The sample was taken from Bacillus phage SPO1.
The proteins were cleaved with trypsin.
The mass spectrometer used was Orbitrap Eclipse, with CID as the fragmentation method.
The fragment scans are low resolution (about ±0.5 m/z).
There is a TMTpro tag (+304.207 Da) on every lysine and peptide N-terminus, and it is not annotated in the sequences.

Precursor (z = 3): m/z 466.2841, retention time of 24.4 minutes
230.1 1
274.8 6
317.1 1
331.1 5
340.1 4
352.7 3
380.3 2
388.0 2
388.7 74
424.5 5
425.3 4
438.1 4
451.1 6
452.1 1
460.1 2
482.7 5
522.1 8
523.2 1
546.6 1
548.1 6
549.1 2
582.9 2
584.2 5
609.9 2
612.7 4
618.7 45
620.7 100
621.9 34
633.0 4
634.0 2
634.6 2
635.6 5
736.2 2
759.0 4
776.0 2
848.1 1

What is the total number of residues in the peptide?
Its length is 7 residues.

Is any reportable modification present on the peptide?
No modification to report.

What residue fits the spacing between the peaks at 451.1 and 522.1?
Here the gap is 71.0, a match for alanine (A) with its residue mass of 71.0.

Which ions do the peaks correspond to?
331.1 = b3++, 388.7 = b4++, 438.1 = b5++, 451.1 = y1, 452.1 = y1 13C, 522.1 = y2, 523.2 = y2 13C, 736.2 = y4

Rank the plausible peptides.
RAEDVAK (confidence 90%)

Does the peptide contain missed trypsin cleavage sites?
1 skipped, after R1.

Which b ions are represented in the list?
b3, b4 and b5.

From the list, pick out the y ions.
y1, y2 and y4.